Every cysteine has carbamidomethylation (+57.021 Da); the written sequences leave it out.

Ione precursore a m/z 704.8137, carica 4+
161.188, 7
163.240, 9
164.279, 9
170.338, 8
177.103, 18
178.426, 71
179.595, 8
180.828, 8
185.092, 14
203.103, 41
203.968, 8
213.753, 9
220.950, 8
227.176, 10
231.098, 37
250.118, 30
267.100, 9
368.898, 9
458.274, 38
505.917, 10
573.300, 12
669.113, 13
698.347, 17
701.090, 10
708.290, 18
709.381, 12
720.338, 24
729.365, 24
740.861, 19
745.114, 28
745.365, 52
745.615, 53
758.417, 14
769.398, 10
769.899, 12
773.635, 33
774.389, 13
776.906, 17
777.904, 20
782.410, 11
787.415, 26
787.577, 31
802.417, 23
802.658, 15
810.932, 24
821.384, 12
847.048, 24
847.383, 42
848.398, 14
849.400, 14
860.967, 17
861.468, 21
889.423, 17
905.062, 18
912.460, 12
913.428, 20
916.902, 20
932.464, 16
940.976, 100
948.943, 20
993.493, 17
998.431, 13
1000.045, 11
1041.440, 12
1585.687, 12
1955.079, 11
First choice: NYCRNPDAEIRPWCYTM[Oxidation]DPSVR
Match probability: 90%
Close rivals: none
Mods: oxidation on M17
Precursor mass error: -0.3 ppm
Protein match: Apolipoprotein(a) (LPA, P08519)
Protein's organism: Homo sapiens
Neutral mass: 2815.226 Da
Stretches of unproven order: N1-Y2, C3-N5, P6-D7, E9-C14, P19-R22
Fragment annotation: a2 at 250.118 | y4 at 458.274 | y5 at 573.300 | b5 at 708.290 | y6 at 720.338 | y7 at 821.384 | y20^3+ at 847.048 | y20^3+ isotope at 847.383 | y14^2+ at 913.428 | b14^2+ at 916.902 | y15^2+ at 948.943 | b15^2+ at 998.431

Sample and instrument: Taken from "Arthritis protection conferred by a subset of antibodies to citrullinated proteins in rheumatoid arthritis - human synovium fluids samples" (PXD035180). The sample is from Homo sapiens. The peptides result from digestion with trypsin. Recorded with HCD fragmentation (instrument: Orbitrap Fusion Lumos).